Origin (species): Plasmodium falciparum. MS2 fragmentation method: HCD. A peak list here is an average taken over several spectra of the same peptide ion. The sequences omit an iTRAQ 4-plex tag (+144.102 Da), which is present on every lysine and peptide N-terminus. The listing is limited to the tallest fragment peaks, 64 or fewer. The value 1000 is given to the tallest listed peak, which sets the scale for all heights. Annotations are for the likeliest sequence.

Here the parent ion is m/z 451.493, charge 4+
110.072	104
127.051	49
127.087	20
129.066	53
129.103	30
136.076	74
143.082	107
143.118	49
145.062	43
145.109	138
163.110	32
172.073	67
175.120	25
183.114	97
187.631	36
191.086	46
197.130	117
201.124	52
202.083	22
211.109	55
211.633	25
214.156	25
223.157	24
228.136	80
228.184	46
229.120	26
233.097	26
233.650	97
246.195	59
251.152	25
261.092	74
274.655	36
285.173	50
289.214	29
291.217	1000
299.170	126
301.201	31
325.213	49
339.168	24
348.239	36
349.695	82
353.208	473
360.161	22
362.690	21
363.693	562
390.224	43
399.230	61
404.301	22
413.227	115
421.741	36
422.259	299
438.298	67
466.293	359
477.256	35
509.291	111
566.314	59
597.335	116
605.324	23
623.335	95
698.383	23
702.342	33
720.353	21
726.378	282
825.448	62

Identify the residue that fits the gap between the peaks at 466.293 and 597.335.
Measured gap 131.042 versus residue mass 131.040: a match to methionine (M).

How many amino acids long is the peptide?
Its length is 14 residues.

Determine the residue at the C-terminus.
K, lysine.

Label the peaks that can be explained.
y1	291.22
y2	422.26
y2^2+	211.63
y3	509.29
y4	566.31
y5	623.34
b2	353.21
b3	466.29
b3^2+	233.65
b4	597.34
b4^2+	299.17
b5	726.38
b5^2+	363.69
b6	825.45
b6^2+	413.23
b7^2+	477.26
y4-H2O^2+	274.66
y5-H2O	605.32
y6-NH3	720.35
a2	325.21
a3	438.30
a5	698.38
int. GS-H2O	127.05
int. GS	145.06
int. NG	172.07
int. EV-CO	201.12
int. GGS	202.08
int. EV-H2O	211.11
int. HI-CO	223.16
int. VQ	228.14
int. EV	229.12
int. ME-CO	233.10
int. HI	251.15
int. ME	261.09
int. MEV	360.16
immonium H	110.07
tag ion	145.11

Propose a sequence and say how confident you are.
AHIMEVQINGGSMK
How sure: 0.99

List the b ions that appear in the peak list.
b2, b3, b4, b5, b6 and b7.

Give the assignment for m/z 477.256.
It is b7^2+ at m/z 477.256: the first 7 residues (AHIMEVQ), charge 2+.

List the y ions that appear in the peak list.
y1, y2, y3, y4 and y5.